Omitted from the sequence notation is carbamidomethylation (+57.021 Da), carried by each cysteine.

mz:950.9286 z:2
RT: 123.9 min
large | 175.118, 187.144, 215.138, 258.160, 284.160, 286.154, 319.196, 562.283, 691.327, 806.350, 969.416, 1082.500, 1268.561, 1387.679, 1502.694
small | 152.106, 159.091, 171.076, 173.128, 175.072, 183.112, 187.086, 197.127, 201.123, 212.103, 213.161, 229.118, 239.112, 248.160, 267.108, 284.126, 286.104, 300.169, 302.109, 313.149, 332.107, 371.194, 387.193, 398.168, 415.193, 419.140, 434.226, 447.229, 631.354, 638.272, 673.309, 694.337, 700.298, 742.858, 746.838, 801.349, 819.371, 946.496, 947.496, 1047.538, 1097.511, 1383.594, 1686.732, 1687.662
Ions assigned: [(248.16, "y2 +TK"), (319.20, "y3 +A"), (434.23, "y4 +D"), (562.28, "y6 +GA"), (691.33, "y7 +E"), (806.35, "y8 +D"), (969.42, "y9 +Y"), (1082.50, "y10 +L"), (1268.56, "y11 +W"), (1383.59, "y12 +D"), (1686.73, "y15 +SSE"), (215.14, "b2 +LT"), (673.31, "y7-H2O"), (197.13, "b2-H2O"), (284.16, "b3-H2O"), (371.19, "b4-H2O"), (801.35, "b7-H2O"), (187.14, "a2"), (175.07, "int. SS"), (300.17, "int. WL"), (332.11, "int. SED"), (419.14, "int. SSED"), (159.09, "W immonium")]
Assignment: LTSSEDWLYDEGADATK
Confidence: near certain
Next best: none
Theoretical neutral mass: 1899.8374 Da; Error: +2.7 ppm; Explained intensity: 52%; Bonds covered: 11 of 16; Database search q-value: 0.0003

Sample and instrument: Shipboard incubation experiments with natural coastal Antarctic phytoplankton communities tested whether zinc, iron and vitamin B12 limit growth. Seawater was amended with iron, zinc, B12, combinations, or the iron chelator desferrioxamine B, and the biomass was analysed by metaproteomics to detect zinc and iron stress proteins. Protein digestion was performed with trypsin. Data were collected on Orbitrap Fusion.